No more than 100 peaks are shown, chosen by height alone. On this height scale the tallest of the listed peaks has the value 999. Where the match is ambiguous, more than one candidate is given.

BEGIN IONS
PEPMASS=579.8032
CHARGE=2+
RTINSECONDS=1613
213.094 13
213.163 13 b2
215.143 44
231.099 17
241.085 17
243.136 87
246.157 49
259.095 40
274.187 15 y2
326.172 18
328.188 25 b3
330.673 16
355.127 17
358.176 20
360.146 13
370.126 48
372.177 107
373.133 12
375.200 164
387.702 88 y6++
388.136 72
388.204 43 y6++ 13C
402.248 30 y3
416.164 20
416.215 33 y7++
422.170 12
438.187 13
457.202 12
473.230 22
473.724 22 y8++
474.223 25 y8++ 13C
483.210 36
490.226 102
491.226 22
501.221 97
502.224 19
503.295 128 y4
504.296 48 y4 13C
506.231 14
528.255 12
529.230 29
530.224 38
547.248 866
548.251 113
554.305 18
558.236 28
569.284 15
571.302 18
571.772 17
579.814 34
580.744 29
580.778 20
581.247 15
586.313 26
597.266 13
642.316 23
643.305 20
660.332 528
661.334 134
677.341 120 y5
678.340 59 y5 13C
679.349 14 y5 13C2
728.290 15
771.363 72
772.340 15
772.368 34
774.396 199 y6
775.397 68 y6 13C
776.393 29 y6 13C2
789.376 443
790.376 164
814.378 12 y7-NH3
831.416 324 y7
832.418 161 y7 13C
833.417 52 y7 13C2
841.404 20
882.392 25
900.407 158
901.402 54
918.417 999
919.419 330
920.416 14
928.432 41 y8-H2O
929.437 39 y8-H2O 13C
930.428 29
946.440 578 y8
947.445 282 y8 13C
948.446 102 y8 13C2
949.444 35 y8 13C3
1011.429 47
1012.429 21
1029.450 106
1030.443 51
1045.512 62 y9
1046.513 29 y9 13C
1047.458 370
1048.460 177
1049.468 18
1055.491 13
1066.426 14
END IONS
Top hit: LVDGPC(pam)TQVR, 99%
PTMs: propionamide on C6
Calculated mass: 1157.5863 Da
Explained intensity: 30%
Bonds covered: 8 of 9
Observed mass: 1157.592 Da
Stretches of unproven order: V9-R10

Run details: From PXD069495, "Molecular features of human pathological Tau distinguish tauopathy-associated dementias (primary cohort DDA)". The sample originates from Homo sapiens. Proteins were digested with trypsin. Instrument: timsTOF Pro.